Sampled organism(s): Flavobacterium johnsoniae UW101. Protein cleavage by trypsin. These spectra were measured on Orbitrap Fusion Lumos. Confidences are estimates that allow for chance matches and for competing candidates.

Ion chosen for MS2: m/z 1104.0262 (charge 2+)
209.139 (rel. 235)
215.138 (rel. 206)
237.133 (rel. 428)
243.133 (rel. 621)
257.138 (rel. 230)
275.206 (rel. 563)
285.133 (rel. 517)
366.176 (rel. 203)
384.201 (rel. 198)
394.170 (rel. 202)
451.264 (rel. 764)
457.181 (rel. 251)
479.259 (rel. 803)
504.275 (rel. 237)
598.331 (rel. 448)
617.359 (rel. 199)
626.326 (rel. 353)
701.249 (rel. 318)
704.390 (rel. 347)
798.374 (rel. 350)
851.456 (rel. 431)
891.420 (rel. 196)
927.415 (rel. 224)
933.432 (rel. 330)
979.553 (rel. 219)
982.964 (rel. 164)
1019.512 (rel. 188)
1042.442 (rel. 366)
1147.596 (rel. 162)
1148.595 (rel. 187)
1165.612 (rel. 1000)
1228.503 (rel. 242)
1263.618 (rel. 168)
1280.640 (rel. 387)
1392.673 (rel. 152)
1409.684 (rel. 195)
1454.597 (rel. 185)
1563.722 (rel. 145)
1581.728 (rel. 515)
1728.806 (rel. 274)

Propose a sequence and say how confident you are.
  IEVHFGDEN(deam)GEKFSLNDKK	99%

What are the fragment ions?
275.21 is y2+ +KK; 504.28 is y4+ +ND; 617.36 is y5+ +L; 704.39 is y6+ +S; 851.46 is y7+ +F; 979.55 is y8+ +K; 1165.61 is y10+ +GE; 1280.64 is y11+ +N(deam); 1409.68 is y12+ +E; 1581.73 is y14+ +GD; 1728.81 is y15+ +F; 933.43 is y16++ +H; 982.96 is y17++ +V; 243.13 is b2+ +IE; 479.26 is b4+ +VH; 626.33 is b5+ +F; 798.37 is b7+ +GD; 927.42 is b8+ +E; 1042.44 is b9+ +N(deam); 1228.50 is b11+ +GE; 1147.60 is y10-H2O+; 1148.60 is y10-NH3+; 1263.62 is y11-NH3+; 1563.72 is y14-H2O+; 215.14 is a2+; 451.26 is a4+; 598.33 is a5+; 209.14 is int. VH-CO; 237.13 is int. VH; 257.14 is int. HF-CO; 285.13 is int. HF; 366.18 is int. EVH; 384.20 is int. VHF; 457.18 is int. HFGD

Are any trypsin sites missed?
Missed sites: 2, after K12 and K18.

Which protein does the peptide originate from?
Ribosomal subunit interface protein (Fjoh_1340, A5FK95), residues 39 to 57.

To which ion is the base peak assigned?
m/z 1165.612 is labelled y10+, which refers to the last 10 residues (GEKFSLNDKK), charge 1+.

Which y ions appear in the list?
y2, y4, y5, y6, y7, y8, y10, y11, y12, y14, y15, y16 and y17.